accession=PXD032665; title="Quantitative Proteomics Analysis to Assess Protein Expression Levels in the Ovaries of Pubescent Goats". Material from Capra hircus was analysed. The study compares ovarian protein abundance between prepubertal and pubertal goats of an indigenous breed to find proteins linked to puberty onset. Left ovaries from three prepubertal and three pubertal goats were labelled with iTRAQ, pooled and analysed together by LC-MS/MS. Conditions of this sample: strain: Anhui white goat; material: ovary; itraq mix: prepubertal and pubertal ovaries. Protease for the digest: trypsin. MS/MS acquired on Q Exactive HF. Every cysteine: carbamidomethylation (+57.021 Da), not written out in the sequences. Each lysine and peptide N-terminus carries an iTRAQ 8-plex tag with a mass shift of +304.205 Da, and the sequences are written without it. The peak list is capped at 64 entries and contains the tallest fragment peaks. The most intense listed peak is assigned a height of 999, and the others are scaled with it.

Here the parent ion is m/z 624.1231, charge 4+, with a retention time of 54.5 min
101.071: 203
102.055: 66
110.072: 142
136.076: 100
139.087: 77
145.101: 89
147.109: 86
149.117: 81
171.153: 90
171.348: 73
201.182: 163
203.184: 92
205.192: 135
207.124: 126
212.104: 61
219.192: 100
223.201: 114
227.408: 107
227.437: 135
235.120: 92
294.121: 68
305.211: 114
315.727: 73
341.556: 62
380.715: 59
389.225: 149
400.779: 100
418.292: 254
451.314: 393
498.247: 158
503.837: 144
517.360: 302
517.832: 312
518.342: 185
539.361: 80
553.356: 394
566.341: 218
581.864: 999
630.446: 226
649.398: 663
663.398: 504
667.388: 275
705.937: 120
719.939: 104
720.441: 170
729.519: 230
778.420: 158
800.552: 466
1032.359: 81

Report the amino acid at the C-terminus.
The residue is lysine (K).

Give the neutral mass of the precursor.
From (m/z − 1.00728) × 4 we get 2492.463 Da.

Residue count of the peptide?
A total of 17 residues.

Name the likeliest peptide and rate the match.
LVLVAPHAGYIFIQTDK
ID confidence: near certain, 99%

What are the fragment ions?
y1 = 451.314, y2 = 566.341, y3 = 667.388, b1 = 418.292, b2 = 517.360, b3 = 630.446, b4 = 729.519, b5 = 800.552, b7^2+ = 517.832, b8^2+ = 553.356, b9^2+ = 581.864, b10^2+ = 663.398, b11^2+ = 719.939, y4-NH3 = 778.420, y4-H2O^2+ = 389.225, internal PH-CO = 207.124, internal PH = 235.120, immonium Q = 101.071, immonium H = 110.072, immonium Y = 136.076, intact tag = 305.211, b11^2+ isotope = 720.441

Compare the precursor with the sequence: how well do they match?
The m/z calculates to 624.1227, so the error is +0.7 ppm.

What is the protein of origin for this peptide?
Complement C3 (LOC102179374, A0A452ED72), residues 127 to 143.

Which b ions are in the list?
b1, b2, b3, b4, b5, b7, b8, b9, b10 and b11.

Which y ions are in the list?
y1, y2 and y3.